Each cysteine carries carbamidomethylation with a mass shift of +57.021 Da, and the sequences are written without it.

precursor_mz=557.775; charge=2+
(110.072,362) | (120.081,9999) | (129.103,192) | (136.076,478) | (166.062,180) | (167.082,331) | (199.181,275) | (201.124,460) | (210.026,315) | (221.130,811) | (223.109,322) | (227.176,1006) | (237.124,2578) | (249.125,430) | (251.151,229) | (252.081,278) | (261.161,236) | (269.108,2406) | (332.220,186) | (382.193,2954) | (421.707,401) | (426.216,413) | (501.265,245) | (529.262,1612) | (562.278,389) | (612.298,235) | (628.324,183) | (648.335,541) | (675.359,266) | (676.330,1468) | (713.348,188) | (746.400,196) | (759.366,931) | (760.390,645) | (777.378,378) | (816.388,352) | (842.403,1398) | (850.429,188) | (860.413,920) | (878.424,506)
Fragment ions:
110.072  imm(H)
120.081  imm(F)
221.130  int FT-CO
237.124  y2
249.125  int FT
251.151  int HI
261.161  int IF
269.108  b2
382.193  b3
501.265  a4
529.262  b4
648.335  a5
676.330  b5
759.366  b6-H2O
777.378  b6
850.429  a7
860.413  b7-H2O
878.424  b7
Top candidate: MHIFFTTFA
Match probability: 0.99
Chemical formula: C55H75N11O12S
Backbone bonds with an ion: 6 of 8
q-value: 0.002
From protein: Fibulin-2 (FBLN2, P98095)
Taxon: Homo sapiens
Neutral mass: 1113.535 Da
Termini: one end was not made by the enzyme

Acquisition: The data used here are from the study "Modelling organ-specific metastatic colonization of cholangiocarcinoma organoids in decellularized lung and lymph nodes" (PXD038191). The sample material stems from Homo sapiens. Experimental condition: material: decellularized lung tissue. Cleavage enzyme: trypsin. How were the spectra acquired? On Orbitrap Fusion Lumos, using HCD.